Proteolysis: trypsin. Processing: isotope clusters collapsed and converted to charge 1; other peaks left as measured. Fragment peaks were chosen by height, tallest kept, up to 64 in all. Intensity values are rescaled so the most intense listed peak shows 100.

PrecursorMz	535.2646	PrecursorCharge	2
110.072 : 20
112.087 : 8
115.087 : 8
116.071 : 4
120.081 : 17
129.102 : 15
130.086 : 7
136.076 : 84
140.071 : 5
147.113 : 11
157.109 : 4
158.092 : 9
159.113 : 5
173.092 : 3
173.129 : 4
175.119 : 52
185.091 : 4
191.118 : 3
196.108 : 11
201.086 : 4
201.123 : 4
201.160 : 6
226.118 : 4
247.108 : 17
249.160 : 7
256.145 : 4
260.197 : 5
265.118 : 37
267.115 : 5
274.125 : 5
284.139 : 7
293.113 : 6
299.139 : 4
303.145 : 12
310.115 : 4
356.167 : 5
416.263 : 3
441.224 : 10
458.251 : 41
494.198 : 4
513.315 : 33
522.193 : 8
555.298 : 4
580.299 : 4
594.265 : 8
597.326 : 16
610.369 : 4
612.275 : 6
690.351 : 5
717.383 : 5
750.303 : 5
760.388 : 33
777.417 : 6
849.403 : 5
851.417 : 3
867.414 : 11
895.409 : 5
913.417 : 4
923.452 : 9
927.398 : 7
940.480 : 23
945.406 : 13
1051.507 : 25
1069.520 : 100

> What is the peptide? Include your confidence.
EYYRPWR, 0.90

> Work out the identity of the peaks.
175.12 is y1 +R, 458.25 is y3 +PW, 777.42 is y5 +YR, 940.48 is y6 +Y, 293.11 is b2 +EY, 612.28 is b4 +YR, 895.41 is b6 +PW, 157.11 is y1-H2O, 158.09 is y1-NH3, 441.22 is y3-NH3, 597.33 is y4-NH3, 760.39 is y5-NH3, 923.45 is y6-NH3, 594.27 is b4-H2O, 265.12 is a2, 867.41 is a6, 1069.52 is p, 256.15 is PW-CO internal, 284.14 is PW internal, 112.09 is imm. R-NH3, 136.08 is imm. Y

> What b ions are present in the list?
b2, b4 and b6.

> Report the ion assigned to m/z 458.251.
That peak, m/z 458.251, is y3: the last 3 residues (PWR), charge 1+.

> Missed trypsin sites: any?
None present.